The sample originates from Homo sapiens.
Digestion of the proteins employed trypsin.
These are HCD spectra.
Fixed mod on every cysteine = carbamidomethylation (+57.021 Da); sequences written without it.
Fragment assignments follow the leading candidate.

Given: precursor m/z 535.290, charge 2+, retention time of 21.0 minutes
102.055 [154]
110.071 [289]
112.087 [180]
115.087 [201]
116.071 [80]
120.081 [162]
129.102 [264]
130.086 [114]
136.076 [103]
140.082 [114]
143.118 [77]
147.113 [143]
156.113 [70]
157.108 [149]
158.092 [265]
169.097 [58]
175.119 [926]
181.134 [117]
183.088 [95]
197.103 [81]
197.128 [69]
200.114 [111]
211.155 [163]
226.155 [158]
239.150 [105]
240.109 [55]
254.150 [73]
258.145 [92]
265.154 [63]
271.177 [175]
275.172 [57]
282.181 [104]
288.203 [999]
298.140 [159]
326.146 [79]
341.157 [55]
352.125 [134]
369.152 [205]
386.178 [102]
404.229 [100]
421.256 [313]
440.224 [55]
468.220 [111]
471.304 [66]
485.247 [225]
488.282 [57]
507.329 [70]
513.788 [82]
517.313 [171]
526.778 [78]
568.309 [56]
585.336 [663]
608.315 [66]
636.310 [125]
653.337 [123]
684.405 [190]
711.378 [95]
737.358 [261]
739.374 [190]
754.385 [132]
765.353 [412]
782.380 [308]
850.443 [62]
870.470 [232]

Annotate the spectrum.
{"288.203": "y2", "175.119": "y1", "585.336": "y5", "765.353": "b7-NH3", "782.380": "b7", "158.092": "y1-NH3", "870.470": "y8", "485.247": "b4", "369.152": "b3-NH3", "684.405": "y6", "112.087": "imm(R-NH3)", "271.177": "y2-NH3", "298.140": "int PAE", "102.055": "imm(E)", "157.108": "y1-H2O", "754.385": "a7", "636.310": "b6-NH3", "653.337": "b6", "468.220": "b4-NH3", "200.114": "b1", "386.178": "b3", "526.778": "parent-NH3++", "197.128": "int VP", "169.097": "int PA", "488.282": "y4", "568.309": "y5-NH3", "240.109": "b2-NH3"}

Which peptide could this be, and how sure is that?
(carb)-RGEVPAELR - 0.99